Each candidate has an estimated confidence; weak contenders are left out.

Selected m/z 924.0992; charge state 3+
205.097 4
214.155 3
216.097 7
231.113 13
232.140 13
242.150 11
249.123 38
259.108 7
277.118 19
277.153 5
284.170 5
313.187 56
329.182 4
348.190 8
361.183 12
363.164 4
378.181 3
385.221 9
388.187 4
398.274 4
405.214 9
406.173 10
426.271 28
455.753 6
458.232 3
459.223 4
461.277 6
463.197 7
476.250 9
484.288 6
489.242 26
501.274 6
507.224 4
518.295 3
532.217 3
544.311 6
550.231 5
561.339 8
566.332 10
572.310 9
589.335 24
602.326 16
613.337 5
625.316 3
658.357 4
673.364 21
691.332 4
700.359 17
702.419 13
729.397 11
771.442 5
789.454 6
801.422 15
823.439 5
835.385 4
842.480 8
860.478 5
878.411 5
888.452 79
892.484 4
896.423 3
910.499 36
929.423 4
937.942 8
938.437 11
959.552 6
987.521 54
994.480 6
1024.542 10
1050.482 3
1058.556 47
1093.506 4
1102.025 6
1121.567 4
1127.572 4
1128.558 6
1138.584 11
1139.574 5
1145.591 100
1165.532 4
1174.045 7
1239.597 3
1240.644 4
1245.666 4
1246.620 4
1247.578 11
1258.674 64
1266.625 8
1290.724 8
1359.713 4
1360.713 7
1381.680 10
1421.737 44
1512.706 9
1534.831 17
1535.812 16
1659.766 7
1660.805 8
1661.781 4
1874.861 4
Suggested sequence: EFFGSSQLSQFMDQNNPLSEVTHK
Estimated confidence: confident
Also possible: none
Modifications: none | Calculated monoisotopic mass: 2769.2704 Da | Share of listed intensity explained: 27% | Bonds covered: 17 of 23 | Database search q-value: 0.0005
Annotation: 284.170 = y2, 385.221 = y3, 484.288 = y4, 613.337 = y5, 700.359 = y6, 910.499 = y8, 455.753 = y8++, 1024.542 = y9, 1138.584 = y10, 1266.625 = y11, 1381.680 = y12, 691.332 = y12++, 1512.706 = y13, 1659.766 = y14, 1874.861 = y16, 937.942 = y16++, 994.480 = y17++, 1102.025 = y19++, 1174.045 = y21++, 1247.578 = y22++, 277.118 = b2, 896.423 = b8, 892.484 = y8-H2O, 1121.567 = y10-NH3, 625.316 = y11-NH3++, 929.423 = y16-NH3++, 1165.532 = y21-NH3++, 259.108 = b2-H2O, 406.173 = b3-H2O, 463.197 = b4-H2O, 550.231 = b5-H2O, 878.411 = b8-H2O, 1093.506 = b10-H2O, 249.123 = a2, 329.182 = SQL internal, 363.164 = SQF internal, 476.250 = LSQF internal, 938.437 = y16++ isotope

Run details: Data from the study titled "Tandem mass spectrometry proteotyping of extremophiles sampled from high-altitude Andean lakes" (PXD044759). Experimental condition: organism: unclassified Chromatiaceae bacterium; strain: isolate SS13; material: cells. The protease here was trypsin. Instrument used: Q Exactive HF.